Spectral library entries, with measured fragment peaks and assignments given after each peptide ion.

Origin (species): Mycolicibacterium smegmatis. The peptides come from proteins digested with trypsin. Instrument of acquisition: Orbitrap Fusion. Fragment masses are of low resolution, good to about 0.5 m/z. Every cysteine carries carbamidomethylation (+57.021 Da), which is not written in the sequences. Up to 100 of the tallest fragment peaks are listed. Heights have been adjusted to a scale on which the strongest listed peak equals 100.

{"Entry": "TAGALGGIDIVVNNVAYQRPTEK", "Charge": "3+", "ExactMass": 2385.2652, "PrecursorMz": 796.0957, "mz": [129.11,130.15,136.11,143.18,145.15,155.13,157.11,159.08,170.11,171.07,173.03,175.10,185.27,186.13,187.12,193.18,197.09,199.10,200.15,201.20,212.15,213.17,214.15,215.16,221.12,228.17,229.17,230.15,231.06,241.15,242.19,273.23,283.15,286.19,301.24,312.20,313.19,328.17,343.20,369.24,386.36,396.23,397.26,399.22,414.26,424.20,428.27,453.21,456.25,457.14,474.21,498.11,510.32,524.21,527.48,541.31,555.29,556.45,569.33,630.45,654.69,660.85,672.47,676.37,709.82,710.67,733.41,758.45,759.64,760.45,816.11,873.65,874.46,921.51,922.64,924.57,930.60,958.80,978.68,987.34,988.05,992.53,993.53,1033.47,1034.50,1035.47,1043.50,1044.34,1091.57,1107.86,1108.82,1148.66,1205.66,1206.66,1291.65,1319.70,1320.64,1321.73,1418.77,1419.80], "relInt": [17,12,18,10,64,8,8,16,7,9,48,14,19,9,16,16,8,9,15,17,11,29,17,11,7,12,20,100,11,10,11,26,21,13,55,19,20,24,36,11,11,18,12,11,12,12,23,10,31,14,16,8,9,8,16,7,18,8,7,15,9,11,9,8,10,13,10,10,26,9,15,21,10,18,12,11,8,14,29,60,22,41,28,20,16,18,10,28,14,16,8,9,18,13,8,29,27,8,12,13], "assignment": ["y1-H2O","","imm. Y","","a2","b2-H2O","","","","","b2","","","","","","","","","","b3-H2O","","","","","","","b3","","","","a4","b4-H2O","","b4","","","","","","","b5-H2O","","","b5","","","","y4-H2O","","y4","","b7-H2O","","","","","","","y5","","","","","y12++","","b16++","y6","y13++","","y14++","y15++","","y7","y7 iso1","","","y17++","","y18++","","y8","y8 iso1","","","","y19++","","y9","y21++","","","y10","y10 iso1","","y11","y11 iso1","","y12","y12 iso1"]}
Confidence: very high, 99%

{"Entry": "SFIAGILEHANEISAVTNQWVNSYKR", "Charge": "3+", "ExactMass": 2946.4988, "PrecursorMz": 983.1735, "mz": [129.12,136.09,143.06,155.09,171.10,173.19,175.11,181.12,183.25,185.17,201.09,207.11,209.15,211.15,213.12,215.23,216.15,227.13,233.09,235.11,240.16,242.05,243.06,258.12,261.12,278.21,292.13,330.14,331.25,341.19,348.17,357.12,359.14,371.22,419.20,429.19,439.26,442.30,456.26,472.20,476.36,484.26,502.19,531.40,532.37,541.16,552.22,553.20,581.25,598.49,621.18,639.66,641.80,648.27,649.29,667.39,668.35,697.96,706.89,742.48,748.29,766.55,768.47,777.34,806.71,814.47,863.57,880.32,911.18,918.22,922.50,935.38,951.46,952.58,990.71,994.75,1009.59,1050.66,1057.53,1059.18,1080.62,1081.55,1106.42,1107.58,1115.09,1124.26,1153.89,1179.96,1180.76,1188.72,1194.59,1198.38,1256.89,1265.45,1278.72,1282.68,1295.77,1296.62,1301.18,1349.05], "relInt": [32,67,28,21,32,25,48,28,17,24,36,98,17,19,16,16,22,17,67,100,20,17,17,25,50,25,25,23,17,23,40,19,15,26,17,16,26,16,17,19,31,23,17,22,28,18,24,31,21,20,37,20,24,24,20,57,24,40,21,19,17,47,19,24,18,27,16,21,16,25,22,19,21,74,15,18,19,25,22,38,21,27,18,20,17,28,37,15,19,17,26,36,27,24,29,30,40,17,24,16], "assignment": ["","imm. Y","","","","","y1","","","","","a2","","","","","","","","b2","","","","","","","","b3-H2O","","","b3","","","","b4","","","","","","b5","","","","","","","y4","","","","","","","","y5","y5 iso1","","","","","y6","","b15++ or y13++","","","","","","","","","","y7","y17++","","","","","y18++","y8","","","","","","","","","","y9","b22++","","y22++","","b12","y10","y10 iso1","",""]}
Confidence: very high, 99%

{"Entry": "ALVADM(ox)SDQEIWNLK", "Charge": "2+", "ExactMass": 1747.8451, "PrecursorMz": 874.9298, "mz": [129.09,130.10,136.09,143.10,147.06,157.12,158.17,159.11,171.14,175.17,182.06,183.11,185.12,186.13,187.13,197.17,200.15,201.11,213.10,214.10,230.12,235.22,239.07,242.25,246.16,258.12,260.16,284.18,286.19,300.27,302.15,334.07,344.15,355.17,357.26,371.24,374.26,414.13,415.25,416.23,432.30,433.20,460.20,470.17,471.18,500.26,527.40,535.96,539.47,543.32,560.31,572.43,577.47,607.26,628.15,632.46,641.30,642.31,656.46,673.44,701.31,705.39,706.34,707.29,754.35,756.98,784.37,802.45,817.48,818.54,819.52,820.57,849.58,893.31,913.44,918.78,919.57,920.66,930.53,977.64,978.62,987.60,990.61,1004.73,1020.60,1045.59,1046.59,1069.69,1070.53,1108.49,1132.60,1133.62,1178.70,1179.50,1184.63,1215.62,1253.74,1330.62,1394.69,1401.78], "relInt": [17,18,15,11,15,52,7,13,15,24,6,6,100,13,6,6,7,14,10,9,7,7,13,7,7,10,14,39,14,12,10,12,11,11,11,10,30,12,9,8,10,10,10,9,9,9,9,8,7,11,40,8,8,7,7,6,7,8,7,14,7,9,12,6,8,7,7,12,7,9,6,20,11,7,10,9,8,13,9,23,11,7,10,6,8,11,8,6,10,8,21,9,8,7,6,7,7,7,9,8], "assignment": ["y1-H2O","y1-NH3","","","y1","a2","","imm. W","","","","","b2","","","","","","","","","","","y2-H2O","","","y2","b3","","","","","","b4","","","y3","","","","","","","b5","","","","","","y4-NH3","y4","","","","","","","","y5-NH3","y5","","","","","","","y6-H2O","y6","","","","","","","y7-NH3","","","","y7","","","","","","","y8","y8 iso1","","","","y9","y9 iso1","","","","","","","y11",""]}
Confidence: very high, 99%

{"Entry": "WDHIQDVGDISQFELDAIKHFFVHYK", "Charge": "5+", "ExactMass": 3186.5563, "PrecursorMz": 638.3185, "mz": [120.23,121.10,127.05,129.08,130.19,132.16,136.14,147.05,156.01,157.13,159.05,170.05,173.09,181.19,183.09,186.09,187.13,198.16,201.14,215.10,216.14,225.17,227.13,229.17,231.17,237.16,242.23,244.12,249.16,272.12,277.17,300.13,301.20,310.21,311.20,367.49,389.52,390.27,398.31,422.18,425.12,439.15,440.11,447.28,489.44,494.26,524.30,525.50,531.29,533.64,546.41,552.27,553.35,576.33,605.31,609.26,610.30,635.54,645.56,679.40,680.38,693.37,694.43,702.80,703.48,759.49,760.27,761.23,778.38,795.39,796.39,815.34,824.19,825.06,840.40,841.45,880.51,894.37,895.40,897.62,898.35,898.97,951.44,952.73,953.65,959.48,977.54,978.62,979.51,1005.52,1048.49,1049.44,1050.47,1066.49,1067.50,1068.51,1105.64,1106.63,1218.77,1290.70], "relInt": [98,15,13,74,44,41,20,45,12,17,47,42,16,16,24,13,56,16,71,36,56,12,12,24,51,14,12,15,36,25,60,43,80,91,25,23,46,55,41,38,38,90,39,95,29,38,31,39,37,44,35,42,32,40,20,23,23,32,44,31,49,39,33,28,42,73,62,17,64,100,72,35,62,36,38,20,18,33,18,63,54,21,16,22,28,16,64,58,22,40,14,34,16,82,62,21,36,32,12,13], "assignment": ["imm. F","","","","","","imm. Y","y1","","","imm. W","","","","","","","","","","","","","","","","","","","","","","","y2","","","","","b6++","","","b3","","y3","y7++","","","","","","y4","b4","","","","","","","","","b5","y5","","","","","","","","b6","","","y13++","","y6","y6 iso1","","b7","b7 iso1","y14++","","","b8","y15-H2O++","","","y7","","","","b9-H2O","","","b9","b9 iso1","","y8","","y9",""]}
Confidence: very high, 99%

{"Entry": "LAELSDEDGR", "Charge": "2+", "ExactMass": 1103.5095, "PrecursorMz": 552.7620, "mz": [128.09,129.16,130.14,136.13,138.05,143.01,147.08,148.95,151.08,157.05,158.01,159.09,167.05,168.07,171.14,173.11,175.20,177.09,181.05,183.17,185.16,186.16,187.02,195.13,197.07,199.09,200.20,201.15,209.17,212.07,213.11,215.17,221.12,222.09,223.10,225.15,226.16,227.04,227.97,229.15,230.09,231.05,232.19,237.20,238.03,239.09,240.14,241.01,242.35,243.20,244.10,245.18,249.15,288.14,296.24,299.06,301.04,314.19,342.12,343.28,355.27,357.16,371.13,375.25,412.33,439.17,447.57,450.17,459.13,461.22,476.25,491.49,520.68,534.41,535.32,543.58,575.03,591.28,599.22,605.48,631.27,647.27,678.31,679.36,681.65,689.34,690.40,691.34,761.42,762.44,763.47,774.44,791.36,792.40,817.40,902.40,920.38,921.38,991.54,992.51], "relInt": [6,100,24,28,8,8,31,17,7,59,17,15,14,6,8,19,53,8,9,10,66,8,13,16,22,6,9,25,15,9,10,17,54,22,32,38,15,24,15,9,12,6,43,18,6,18,18,20,10,9,7,8,7,22,19,16,14,37,21,17,21,16,24,16,13,29,14,28,14,14,30,13,12,23,16,29,12,17,14,12,11,14,69,13,17,20,16,22,19,40,13,10,42,14,8,10,38,10,18,7], "assignment": ["","","","","","","","","","a2 or y1-H2O","","","b2-H2O","","","","y1","","","","b2","","","","","","","","","","","y2-NH3","","","","","","","","","","","y2","","","","","","","","","","","","b3-H2O","","","b3","","","","","","","","","","","","","y4","","","","","","","y5","","","","","y6","y6 iso1","","","","","","","","","y7","y7 iso1","","y8-H2O or a9","y8","y8 iso1","y9","y9 iso1"]}
Confidence: very high, 99%